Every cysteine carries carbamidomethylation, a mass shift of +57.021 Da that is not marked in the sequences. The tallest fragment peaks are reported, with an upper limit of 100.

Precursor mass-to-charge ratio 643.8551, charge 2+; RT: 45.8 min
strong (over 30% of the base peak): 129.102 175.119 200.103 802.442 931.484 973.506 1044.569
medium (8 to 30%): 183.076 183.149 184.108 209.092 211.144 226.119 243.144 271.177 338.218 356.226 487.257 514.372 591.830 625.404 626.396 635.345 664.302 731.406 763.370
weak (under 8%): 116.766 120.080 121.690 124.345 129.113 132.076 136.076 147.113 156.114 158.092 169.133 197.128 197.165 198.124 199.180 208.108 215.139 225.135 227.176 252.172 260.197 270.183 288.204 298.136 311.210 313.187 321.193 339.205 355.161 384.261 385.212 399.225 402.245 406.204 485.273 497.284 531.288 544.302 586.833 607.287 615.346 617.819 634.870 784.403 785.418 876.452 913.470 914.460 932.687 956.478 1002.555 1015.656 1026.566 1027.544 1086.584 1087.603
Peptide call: NKLEASIENLR (confidence 99%)
Precursor error: -2.6 ppm; Intensity explained: 51%; Bonds covered: 9 of 10; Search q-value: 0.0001; Source protein: Ras GTPase-activating-like protein IQGAP2 (IQGAP2, Q13576); Order not fixed by the main ion series: S6-I7
Ions assigned:
175.119: y(1)
288.204: y(2)
402.245: y(3)
531.288: y(4)
731.406: y(6)
802.442: y(7)
931.484: y(8)
1044.569: y(9)
586.833: y(10)^2+
243.144: b(2)
356.226: b(3)
485.273: b(4)
158.092: y(1)-NH3
271.177: y(2)-NH3
785.418: y(7)-NH3
913.470: y(8)-H2O
914.460: y(8)-NH3
1026.566: y(9)-H2O
1027.544: y(9)-NH3
225.135: b(2)-H2O
226.119: b(2)-NH3
338.218: b(3)-H2O
339.205: b(3)-NH3
635.345: precursor-NH3^2+
129.113: imm R

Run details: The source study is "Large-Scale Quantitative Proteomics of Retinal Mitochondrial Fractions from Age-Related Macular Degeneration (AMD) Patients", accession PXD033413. The origin of the sample is Homo sapiens. Recorded for this sample: material: retinal pigment epithelium, organelle-enriched fraction; clinical group: no AMD (Minnesota Grading System stage 1). The protease used was trypsin. For these measurements the instrument was Orbitrap Fusion Lumos.